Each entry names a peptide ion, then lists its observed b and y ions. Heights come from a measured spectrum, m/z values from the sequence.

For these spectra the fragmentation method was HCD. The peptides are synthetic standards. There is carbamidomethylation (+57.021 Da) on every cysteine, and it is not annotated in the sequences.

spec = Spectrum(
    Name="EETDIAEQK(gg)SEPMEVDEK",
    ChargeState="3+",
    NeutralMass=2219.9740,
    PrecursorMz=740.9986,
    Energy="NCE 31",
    mzs=[147.113, 259.092, 276.155, 360.140, 391.182, 424.197, 475.167, 490.251, 588.251, 619.293, 623.283, 653.303, 659.288, 717.332, 750.334, 781.854, 788.331, 817.372, 847.387, 873.914, 916.389, 931.428, 976.429, 981.952, 1063.461, 1305.599, 1433.658],
    intensities=[7.00, 15.00, 20.00, 2.00, 20.00, 27.00, 6.00, 16.00, 4.00, 16.00, 4.00, 9.00, 3.00, 8.00, 11.00, 4.00, 3.00, 18.01, 100.00, 6.00, 2.00, 3.00, 13.00, 6.00, 33.01, 8.00, 1.00],
    annotation=["y1", "b2", "y2", "b3", "y3", "y7 2+", "b4", "y4", "b5", "y5", "b10 2+", "y10 2+", "b6", "y11 2+", "y6", "y12 2+", "b7", "y13 2+", "y7", "y14 2+", "b8", "y15 2+", "y8", "y16 2+", "y9", "y10", "y11"]
)

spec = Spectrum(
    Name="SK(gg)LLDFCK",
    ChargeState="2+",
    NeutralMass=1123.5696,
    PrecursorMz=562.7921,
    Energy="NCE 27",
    mzs=[147.113, 307.143, 330.177, 443.261, 454.212, 519.276, 556.345, 569.239, 671.372, 682.323, 795.407, 818.441, 978.471],
    intensities=[10.00, 17.00, 31.01, 24.00, 27.00, 14.00, 10.00, 36.01, 9.00, 48.00, 100.00, 5.00, 5.00],
    annotation=["y1", "y2", "b2", "b3", "y3", "y7 2+", "b4", "y4", "b5", "y5", "y6", "b6", "b7"]
)

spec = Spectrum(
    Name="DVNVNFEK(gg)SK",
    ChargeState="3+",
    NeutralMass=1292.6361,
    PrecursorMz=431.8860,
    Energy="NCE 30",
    mzs=[147.113, 215.103, 234.145, 329.146, 376.701, 428.214, 433.722, 476.283, 483.256, 540.278, 542.257, 605.325, 689.325, 752.394, 866.437, 965.505],
    intensities=[20.00, 42.99, 28.00, 45.00, 6.00, 15.00, 3.00, 100.00, 6.00, 4.00, 6.00, 50.00, 6.00, 54.98, 75.00, 3.00],
    annotation=["y1", "b2", "y2", "b3", "y5 2+", "b4", "y6 2+", "y3", "y7 2+", "y8 2+", "b5", "y4", "b6", "y5", "y6", "y7"]
)

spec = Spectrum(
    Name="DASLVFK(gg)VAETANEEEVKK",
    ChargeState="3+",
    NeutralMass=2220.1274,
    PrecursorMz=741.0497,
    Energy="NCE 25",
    mzs=[147.113, 187.071, 274.103, 275.208, 374.276, 387.187, 438.235, 473.746, 486.256, 503.319, 524.269, 588.791, 624.309, 632.361, 633.324, 638.333, 673.851, 761.404, 794.912, 868.447, 875.447, 917.981, 946.484, 974.531, 1018.039, 1045.568, 1047.532, 1174.610, 1176.574, 1247.611, 1346.680],
    intensities=[4.00, 20.00, 28.00, 5.00, 3.00, 21.00, 3.00, 3.00, 14.00, 2.00, 6.00, 5.00, 9.00, 6.00, 4.00, 2.00, 11.00, 5.00, 24.00, 100.00, 17.00, 77.98, 11.00, 27.00, 30.00, 2.00, 11.00, 2.00, 9.00, 11.00, 7.00],
    annotation=["y1", "b2", "b3", "y2", "y3", "b4", "b7 2+", "y8 2+", "b5", "y4", "y9 2+", "y10 2+", "y11 2+", "y5", "b6", "b11 2+", "b12 2+", "y6", "y13 2+", "y14 2+", "y7", "y15 2+", "y8", "b8", "y17 2+", "b9", "y9", "b10", "y10", "y11", "y12"]
)

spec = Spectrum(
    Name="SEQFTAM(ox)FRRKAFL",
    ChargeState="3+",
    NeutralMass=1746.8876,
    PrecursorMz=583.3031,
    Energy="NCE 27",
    mzs=[132.102, 217.082, 345.140, 492.209, 542.808, 578.326, 628.850, 702.384, 766.414, 830.935],
    intensities=[2.00, 30.00, 10.00, 2.00, 2.00, 8.00, 30.00, 68.02, 100.00, 3.00],
    annotation=["y1", "b2", "b3", "b4", "y8 2+", "y9 2+", "y10 2+", "y11 2+", "y12 2+", "y13 2+"]
)

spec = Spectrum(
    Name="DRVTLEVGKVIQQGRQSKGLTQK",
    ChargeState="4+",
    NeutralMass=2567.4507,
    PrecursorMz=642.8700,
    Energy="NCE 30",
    mzs=[147.113, 275.171, 357.693, 376.219, 472.251, 524.306, 546.325, 549.319, 551.820, 560.657, 567.004, 585.336, 586.011, 605.861, 615.849, 619.034, 632.353, 662.048, 679.879, 694.059, 714.378, 731.754, 736.421, 765.436, 785.955, 808.122, 813.446, 850.002, 870.468, 878.513, 998.563],
    intensities=[72.36, 8.51, 4.25, 8.51, 10.64, 6.38, 10.64, 48.93, 4.25, 10.64, 19.15, 23.40, 25.54, 6.38, 10.64, 44.68, 12.77, 6.38, 31.91, 8.51, 97.85, 12.77, 82.96, 12.77, 100.00, 14.89, 44.68, 12.77, 38.31, 40.43, 10.64],
    annotation=["y1", "y2", "b6 2+", "y3", "b4", "y14 3+", "y5", "b10 2+", "y10 2+", "b15 3+", "y15 3+", "b5", "y16 3+", "b11 2+", "y11 2+", "y17 3+", "b17 3+", "y18 3+", "y12 2+", "b19 3+", "b6", "b20 3+", "y13 2+", "b21 3+", "y14 2+", "b22 3+", "b7", "y15 2+", "b8", "y16 2+", "b9"]
)

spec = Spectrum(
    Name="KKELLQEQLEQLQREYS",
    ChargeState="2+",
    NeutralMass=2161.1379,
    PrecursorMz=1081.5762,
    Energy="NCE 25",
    mzs=[257.197, 386.240, 499.324, 554.257, 612.408, 682.315, 740.466, 795.400, 869.509, 883.002, 923.458, 947.523, 997.568, 1017.529, 1029.055, 1052.501, 1110.652, 1165.585, 1239.694, 1293.643, 1367.753, 1422.686, 1480.837],
    intensities=[10.00, 9.00, 9.00, 15.00, 25.00, 12.00, 13.00, 11.00, 14.00, 18.99, 15.00, 35.01, 8.00, 33.01, 100.00, 14.00, 10.00, 9.00, 8.00, 9.00, 4.00, 5.00, 2.00],
    annotation=["b2", "b3", "b4", "y4", "b5", "y5", "b6", "y6", "b7", "b14 2+", "y7", "b15 2+", "b8", "y16 2+", "b16 2+", "y8", "b9", "y9", "b10", "y10", "b11", "y11", "b12"]
)

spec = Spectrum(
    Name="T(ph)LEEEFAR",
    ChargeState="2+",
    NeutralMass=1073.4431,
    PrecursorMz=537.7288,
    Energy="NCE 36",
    mzs=[175.119, 246.156, 295.105, 393.224, 522.267, 651.310, 780.352, 893.436],
    intensities=[24.00, 10.00, 2.00, 29.00, 31.01, 100.00, 96.00, 58.01],
    annotation=["y1", "y2", "b2", "y3", "y4", "y5", "y6", "y7"]
)

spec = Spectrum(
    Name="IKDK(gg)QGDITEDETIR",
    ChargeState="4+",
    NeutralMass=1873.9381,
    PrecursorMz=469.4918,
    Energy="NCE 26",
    mzs=[175.119, 195.129, 242.186, 259.650, 288.203, 300.179, 300.491, 317.164, 357.213, 364.208, 371.868, 389.251, 414.882, 432.209, 450.233, 453.225, 506.775, 518.293, 557.299, 587.959, 599.351, 621.820, 633.320, 679.333, 727.410, 743.855, 762.363, 784.431, 863.411, 881.434, 899.458, 1012.542],
    intensities=[24.00, 4.00, 9.00, 1.00, 37.01, 3.00, 1.00, 7.00, 2.00, 6.00, 4.00, 100.00, 1.00, 2.00, 29.00, 2.00, 28.00, 52.00, 30.00, 2.00, 6.00, 14.00, 79.00, 28.00, 5.00, 5.00, 25.00, 2.00, 2.00, 2.00, 23.00, 9.00],
    annotation=["y1", "y3 2+", "b2", "y4 2+", "y2", "b4 2+", "b7 3+", "y5 2+", "b3", "b5 2+", "b9 3+", "y3", "b10 3+", "y7 2+", "b7 2+", "b11 3+", "b8 2+", "y4", "b9 2+", "y14 3+", "b4", "b10 2+", "y5", "b11 2+", "b5", "b12 2+", "y6", "b6", "y7", "y14 2+", "b7", "b8"]
)